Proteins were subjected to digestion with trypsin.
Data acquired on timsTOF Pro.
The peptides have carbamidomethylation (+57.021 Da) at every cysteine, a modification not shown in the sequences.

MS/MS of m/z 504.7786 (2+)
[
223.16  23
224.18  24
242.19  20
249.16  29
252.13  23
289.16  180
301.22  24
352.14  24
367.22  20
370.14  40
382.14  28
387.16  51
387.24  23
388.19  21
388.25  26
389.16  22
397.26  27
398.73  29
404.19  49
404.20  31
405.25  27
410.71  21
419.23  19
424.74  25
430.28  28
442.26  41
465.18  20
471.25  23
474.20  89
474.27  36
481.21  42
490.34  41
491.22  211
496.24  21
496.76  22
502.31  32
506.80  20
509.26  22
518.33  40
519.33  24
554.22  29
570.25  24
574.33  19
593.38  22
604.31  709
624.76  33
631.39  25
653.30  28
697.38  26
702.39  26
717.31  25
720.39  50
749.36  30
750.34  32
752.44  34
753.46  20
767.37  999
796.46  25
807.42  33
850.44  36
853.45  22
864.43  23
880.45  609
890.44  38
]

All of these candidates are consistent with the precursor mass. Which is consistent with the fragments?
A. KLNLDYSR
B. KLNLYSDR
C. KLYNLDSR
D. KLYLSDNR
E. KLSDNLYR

Best fit: D
Matched ions (b and y): 3 for A, 3 for B, 5 for C, 10 for D and 3 for E.

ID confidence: 0.99
Annotation: 767.37 -> y6 | 604.31 -> y5 | 880.45 -> y7 | 491.22 -> y4 | 289.16 -> y2 | 474.20 -> y4-NH3 | 387.16 -> y3-NH3 | 720.39 -> b6 | 404.19 -> y3 | 490.34 -> a4 | 518.33 -> b4 | 750.34 -> y6-NH3 | 749.36 -> y6-H2O | 405.25 -> b3 | 702.39 -> b6-H2O | 224.18 -> b2-H2O | 387.24 -> b3-H2O | 242.19 -> b2